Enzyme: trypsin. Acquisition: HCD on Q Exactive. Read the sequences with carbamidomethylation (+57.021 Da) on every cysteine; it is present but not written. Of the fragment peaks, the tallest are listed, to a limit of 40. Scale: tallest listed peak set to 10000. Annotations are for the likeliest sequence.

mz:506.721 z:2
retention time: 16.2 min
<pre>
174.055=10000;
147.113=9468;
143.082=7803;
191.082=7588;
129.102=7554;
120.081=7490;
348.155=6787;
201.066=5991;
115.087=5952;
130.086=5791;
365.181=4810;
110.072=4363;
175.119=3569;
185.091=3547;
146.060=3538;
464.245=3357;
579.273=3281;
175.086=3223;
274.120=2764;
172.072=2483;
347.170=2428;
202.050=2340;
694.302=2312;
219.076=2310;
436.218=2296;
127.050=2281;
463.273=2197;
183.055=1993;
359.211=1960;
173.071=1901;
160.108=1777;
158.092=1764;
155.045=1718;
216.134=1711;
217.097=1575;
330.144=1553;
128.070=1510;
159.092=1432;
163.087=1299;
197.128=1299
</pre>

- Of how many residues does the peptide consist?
  Number of residues: 9.

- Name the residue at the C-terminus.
  R, that is, arginine.

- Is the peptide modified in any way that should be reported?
  No modification to report.

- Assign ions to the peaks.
  175.119 y1 +R, 464.245 y4 +STT, 579.273 y5 +D, 694.302 y6 +D, 172.072 b2 +GN, 158.092 y1-NH3, 155.045 b2-NH3, 120.081 immonium F

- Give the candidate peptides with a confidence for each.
  1. GNFDDSTTR	0.99

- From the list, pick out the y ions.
  y1, y4, y5 and y6.